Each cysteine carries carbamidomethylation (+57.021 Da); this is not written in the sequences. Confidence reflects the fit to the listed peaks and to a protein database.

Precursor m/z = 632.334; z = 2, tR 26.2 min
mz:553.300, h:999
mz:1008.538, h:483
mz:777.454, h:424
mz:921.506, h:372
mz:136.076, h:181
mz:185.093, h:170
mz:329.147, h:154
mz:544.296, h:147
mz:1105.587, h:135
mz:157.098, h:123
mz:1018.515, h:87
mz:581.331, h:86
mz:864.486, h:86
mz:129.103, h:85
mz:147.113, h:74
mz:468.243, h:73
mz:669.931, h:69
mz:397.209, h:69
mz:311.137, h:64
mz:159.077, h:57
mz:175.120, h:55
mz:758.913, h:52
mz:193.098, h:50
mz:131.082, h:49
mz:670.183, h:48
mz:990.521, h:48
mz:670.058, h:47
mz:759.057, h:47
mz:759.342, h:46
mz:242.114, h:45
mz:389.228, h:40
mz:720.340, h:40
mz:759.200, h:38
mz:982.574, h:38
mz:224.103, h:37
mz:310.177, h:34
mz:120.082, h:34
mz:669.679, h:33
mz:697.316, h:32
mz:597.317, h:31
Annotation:
147.113  y1 +K
310.177  y2 +Y
397.209  y3 +S
468.243  y4 +A
581.331  y5 +L
777.454  y7 +PV
389.228  y7(2+)
864.486  y8 +S
921.506  y9 +G
1008.538  y10 +S
1105.587  y11 +P
553.300  y11(2+)
159.077  b2 +AS
129.103  y1-H2O
990.521  y10-H2O
544.296  y11-H2O(2+)
131.082  a2
157.098  internal-SP-CO
185.093  internal-SP
224.103  internal-PSG-H2O
242.114  internal-PSG
329.147  internal-SPSG
136.076  immonium Y
Call: ASPSGSPVLASYK
Estimated confidence: high, 99%
Mods: none
Monoisotopic mass: 1262.6507 Da
Explained intensity: 83%
Organism: Homo sapiens
Neutral mass: 1262.653 Da

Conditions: The sample analysed here came from Homo sapiens. Which fragmentation method? HCD.